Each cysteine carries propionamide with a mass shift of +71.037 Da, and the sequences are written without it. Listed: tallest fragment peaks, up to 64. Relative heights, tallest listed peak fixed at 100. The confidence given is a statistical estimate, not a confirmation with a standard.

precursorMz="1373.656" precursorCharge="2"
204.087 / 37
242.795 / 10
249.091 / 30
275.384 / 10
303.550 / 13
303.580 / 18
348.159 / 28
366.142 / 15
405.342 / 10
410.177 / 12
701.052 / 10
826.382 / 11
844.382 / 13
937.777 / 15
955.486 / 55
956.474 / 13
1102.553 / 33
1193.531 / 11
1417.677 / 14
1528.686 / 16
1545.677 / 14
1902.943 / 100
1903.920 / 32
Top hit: TM[+15.9949]VYYGLPFIQEADFPFNSYLSK
Est. probability: 90%
Mods: oxidation on M2 | From protein: Amino acid transporter heavy chain SLC3A1 (SLC3A1, Q3SZF7) | Taxon: Bos taurus | Order not fixed by the main ion series: T1-M2, Y4-L7, P8-Q11, E12-D14, P16-K23
Annotation:
955.486 → y8
1102.553 → y9 +F
1417.677 → y12 +EAD
1902.943 → y16
249.091 → b2 +TM[+15.9949]
348.159 → b3 +V
844.382 → b7
1528.686 → y13-NH3
826.382 → b7-H2O
410.177 → internal M[+15.9949]VY

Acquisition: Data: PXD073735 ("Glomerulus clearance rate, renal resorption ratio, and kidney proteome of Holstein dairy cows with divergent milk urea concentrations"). Taxon: Bos taurus. Digestion of the proteins employed trypsin. Acquisition was done on Q Exactive HF.